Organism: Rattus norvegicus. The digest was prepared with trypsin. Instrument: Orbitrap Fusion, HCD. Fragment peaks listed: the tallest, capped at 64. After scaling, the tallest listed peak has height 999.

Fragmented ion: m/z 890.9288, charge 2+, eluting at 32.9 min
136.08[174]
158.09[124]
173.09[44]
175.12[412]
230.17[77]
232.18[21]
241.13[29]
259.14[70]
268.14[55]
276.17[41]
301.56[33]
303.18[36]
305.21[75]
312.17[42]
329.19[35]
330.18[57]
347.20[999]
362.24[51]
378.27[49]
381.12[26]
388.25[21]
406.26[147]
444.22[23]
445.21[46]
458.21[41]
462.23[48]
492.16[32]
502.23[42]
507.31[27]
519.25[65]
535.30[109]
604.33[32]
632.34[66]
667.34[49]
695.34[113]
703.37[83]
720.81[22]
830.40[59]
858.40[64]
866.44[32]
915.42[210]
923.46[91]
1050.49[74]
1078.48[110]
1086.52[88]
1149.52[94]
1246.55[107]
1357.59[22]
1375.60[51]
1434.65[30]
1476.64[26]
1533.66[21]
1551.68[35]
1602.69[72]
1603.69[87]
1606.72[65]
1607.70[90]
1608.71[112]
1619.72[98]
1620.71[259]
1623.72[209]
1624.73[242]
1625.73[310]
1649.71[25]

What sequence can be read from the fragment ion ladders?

The precursor m/z of 890.9288 at charge 2+ translates to a neutral mass of 1779.843 Da.

The y ladder begins at 19.018 (water plus a proton) and is read from the C-terminus:
y1 175.12: +156.10 = R
y2 276.17: +101.05 = T
y3 347.20: +71.03 = A
y4 462.23: +115.03 = D
y5 519.25: +57.02 = G
y6 632.34: +113.09 = L/I
y7 703.37: +71.03 = A
y8 866.44: +163.07 = Y
y9 923.46: +57.02 = G
y10 1086.52: +163.06 = Y
y11 1246.55: +160.03 = C(+57.02)
y12 1375.60: +129.05 = E
Step from the final y ion to the whole peptide (MH+): 405.25 = T with the terminal +304.21

b series from the N-terminal end, starting value H+ (1.007):
b1 406.26: +405.25 = T with the terminal +304.21
b2 535.30: +129.04 = E
b3 695.34: +160.04 = C(+57.02)
b4 858.40: +163.06 = Y
b5 915.42: +57.02 = G
b6 1078.48: +163.06 = Y
b7 1149.52: +71.04 = A
b(n) 1434.65: +285.13 = a gap that could be E + R, or V + W
MH+ less water exceeds the last b ion by 328.19, corresponding to an open gap

It matches [+304.2071]-TEC[+57.0215]YGYALGDATR, which is 1779.842 Da by calculation. Telling L from I takes more than these masses.

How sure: 99%
Fragment assignments: 136.08 -> immonium Y; 158.09 -> y(1)-NH3; 173.09 -> internal-AT; 175.12 -> y(1); 259.14 -> y(2)-NH3; 276.17 -> y(2); 305.21 -> whole tag; 329.19 -> y(3)-H2O; 330.18 -> y(3)-NH3; 347.20 -> y(3); 378.27 -> a(1); 381.12 -> internal-C[+57.0215]YG; 406.26 -> b(1); 444.22 -> y(4)-H2O; 445.21 -> y(4)-NH3; 462.23 -> y(4); 502.23 -> y(5)-NH3; 507.31 -> a(2); 519.25 -> y(5); 535.30 -> b(2); 632.34 -> y(6); 667.34 -> a(3); 695.34 -> b(3); 703.37 -> y(7); 830.40 -> a(4); 858.40 -> b(4); 866.44 -> y(8); 915.42 -> b(5); 923.46 -> y(9); 1050.49 -> a(6); 1078.48 -> b(6); 1086.52 -> y(10); 1149.52 -> b(7); 1246.55 -> y(11); 1357.59 -> y(12)-H2O; 1375.60 -> y(12); 1434.65 -> b(10)